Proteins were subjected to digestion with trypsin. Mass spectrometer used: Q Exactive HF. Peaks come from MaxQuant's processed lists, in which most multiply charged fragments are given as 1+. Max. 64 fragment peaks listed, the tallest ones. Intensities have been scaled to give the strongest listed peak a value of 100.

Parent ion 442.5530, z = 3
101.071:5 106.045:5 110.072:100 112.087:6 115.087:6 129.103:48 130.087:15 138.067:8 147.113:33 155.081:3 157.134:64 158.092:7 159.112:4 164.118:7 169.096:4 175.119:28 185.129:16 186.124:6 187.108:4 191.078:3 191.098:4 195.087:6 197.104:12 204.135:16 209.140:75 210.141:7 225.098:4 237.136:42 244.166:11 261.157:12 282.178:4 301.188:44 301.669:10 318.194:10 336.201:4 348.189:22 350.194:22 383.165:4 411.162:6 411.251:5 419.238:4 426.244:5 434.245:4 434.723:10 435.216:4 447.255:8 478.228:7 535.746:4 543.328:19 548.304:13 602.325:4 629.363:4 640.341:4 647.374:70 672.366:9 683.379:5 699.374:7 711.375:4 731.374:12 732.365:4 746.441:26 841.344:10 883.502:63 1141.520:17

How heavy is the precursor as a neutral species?
1324.637 Da, i.e. (m/z − 1.00728) × 3.

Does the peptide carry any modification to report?
No, none to report.

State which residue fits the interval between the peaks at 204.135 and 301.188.
The residue mass of proline (P) is 97.053, which matches the gap of 97.053.

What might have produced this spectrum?
ALADSHGTGSQPGK - 0.99

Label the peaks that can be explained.
101.071 = imm(Q), 110.072 = imm(H), 129.103 = y(1)-H2O, 130.087 = y(1)-NH3, 147.113 = y(1), 157.134 = a(2), 185.129 = b(2), 186.124 = y(2)-H2O, 187.108 = y(2)-NH3, 204.135 = y(2), 301.188 = y(3), 411.162 = int ADSH, 434.723 = y(9)²⁺, 478.228 = y(10)²⁺, 535.746 = y(11)²⁺, 731.374 = y(8), 1141.520 = y(12)

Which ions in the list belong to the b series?
b2.